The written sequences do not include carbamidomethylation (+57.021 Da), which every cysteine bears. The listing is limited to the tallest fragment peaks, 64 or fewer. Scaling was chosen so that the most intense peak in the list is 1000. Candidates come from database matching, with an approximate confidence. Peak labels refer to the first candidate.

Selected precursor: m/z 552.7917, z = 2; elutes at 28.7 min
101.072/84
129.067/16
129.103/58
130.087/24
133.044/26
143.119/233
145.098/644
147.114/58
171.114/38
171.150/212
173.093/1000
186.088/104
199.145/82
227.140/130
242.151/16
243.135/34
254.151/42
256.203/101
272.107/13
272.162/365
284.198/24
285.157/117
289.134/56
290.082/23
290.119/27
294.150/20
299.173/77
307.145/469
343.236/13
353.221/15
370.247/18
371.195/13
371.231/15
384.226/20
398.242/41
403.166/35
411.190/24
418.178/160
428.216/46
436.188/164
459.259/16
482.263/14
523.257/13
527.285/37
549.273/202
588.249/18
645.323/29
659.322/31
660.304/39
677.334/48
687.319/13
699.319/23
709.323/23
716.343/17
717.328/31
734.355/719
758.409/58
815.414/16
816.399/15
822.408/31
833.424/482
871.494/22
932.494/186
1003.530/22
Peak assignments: 101.072 -> immonium Q, 129.103 -> y(1)-H2O, 130.087 -> y(1)-NH3, 133.044 -> immonium C(cam), 143.119 -> AV-CO internal, 145.098 -> a(2), 147.114 -> y(1), 171.114 -> AV internal, 171.150 -> VV-CO internal, 173.093 -> b(2), 186.088 -> GQ internal, 199.145 -> VV internal, 242.151 -> QL internal, 243.135 -> LE internal, 254.151 -> b(3)-H2O, 272.162 -> b(3), 285.157 -> VGQ internal, 289.134 -> y(2)-H2O, 290.082 -> EC internal, 290.119 -> y(2)-NH3, 299.173 -> GQL internal, 307.145 -> y(2), 343.236 -> a(4), 353.221 -> b(4)-H2O, 371.195 -> QLE internal, 371.231 -> b(4), 384.226 -> VVGQ internal, 398.242 -> VGQL internal, 403.166 -> LEC internal, 418.178 -> y(3)-H2O, 428.216 -> GQLE internal, 436.188 -> y(3), 549.273 -> y(4), 659.322 -> y(5)-H2O, 660.304 -> y(5)-NH3, 677.334 -> y(5), 716.343 -> y(6)-H2O, 717.328 -> y(6)-NH3, 734.355 -> y(6), 815.414 -> y(7)-H2O, 816.399 -> y(7)-NH3, 833.424 -> y(7), 932.494 -> y(8), 1003.530 -> y(9)
Top candidate: TAVVGQLECK
Match probability: 99%
Runners-up: none in contention
PTMs: only the fixed ones
Chemical formula: C46H81N13O16S
Precursor error: +3.9 ppm
Backbone bonds with an ion: 9 of 9
From protein: Titin (TTN, Q8WZ42)
Location: 2865-2874
Organism: Homo sapiens
Stretches of unproven order: none

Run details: The sample derives from Homo sapiens. Sample details: clinical group: histologically normal; time: adult; material: heart; extract: basic reversed-phase peptide fractionation; method: basic reversed-phase fractionation, LTQ Orbitrap Velos; fraction: 22. The peptide ions were fragmented by HCD.